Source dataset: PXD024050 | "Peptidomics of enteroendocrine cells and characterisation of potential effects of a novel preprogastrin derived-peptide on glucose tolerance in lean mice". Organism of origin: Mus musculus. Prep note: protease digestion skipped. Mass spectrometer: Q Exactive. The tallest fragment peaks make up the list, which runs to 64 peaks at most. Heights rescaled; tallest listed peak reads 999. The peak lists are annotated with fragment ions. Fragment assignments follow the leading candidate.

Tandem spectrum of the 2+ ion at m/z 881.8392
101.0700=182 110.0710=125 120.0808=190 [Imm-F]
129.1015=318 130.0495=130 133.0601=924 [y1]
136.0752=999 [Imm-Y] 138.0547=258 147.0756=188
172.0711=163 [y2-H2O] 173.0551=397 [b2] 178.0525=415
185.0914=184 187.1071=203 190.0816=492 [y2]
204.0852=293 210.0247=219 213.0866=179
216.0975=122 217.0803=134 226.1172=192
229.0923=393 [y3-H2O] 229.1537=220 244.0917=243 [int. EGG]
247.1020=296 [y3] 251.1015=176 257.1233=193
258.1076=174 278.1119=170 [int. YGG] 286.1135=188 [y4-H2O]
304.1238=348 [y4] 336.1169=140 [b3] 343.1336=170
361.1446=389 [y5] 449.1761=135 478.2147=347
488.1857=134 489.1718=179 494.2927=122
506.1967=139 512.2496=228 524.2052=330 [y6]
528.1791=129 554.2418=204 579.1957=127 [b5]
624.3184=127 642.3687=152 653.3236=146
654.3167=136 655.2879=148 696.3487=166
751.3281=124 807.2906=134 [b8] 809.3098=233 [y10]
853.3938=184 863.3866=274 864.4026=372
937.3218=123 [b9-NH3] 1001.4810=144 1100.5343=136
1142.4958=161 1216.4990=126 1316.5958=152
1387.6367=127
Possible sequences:
1. DGYNEGGNFGGGNYGGGGN, 99%
Elemental formula: C72H95N23O30; Calculated mass: 1761.6615 Da; Precursor error: +1.3 ppm; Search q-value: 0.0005; Order taken from the database: D1-G2, N4-E5, G6-N8, G10-N13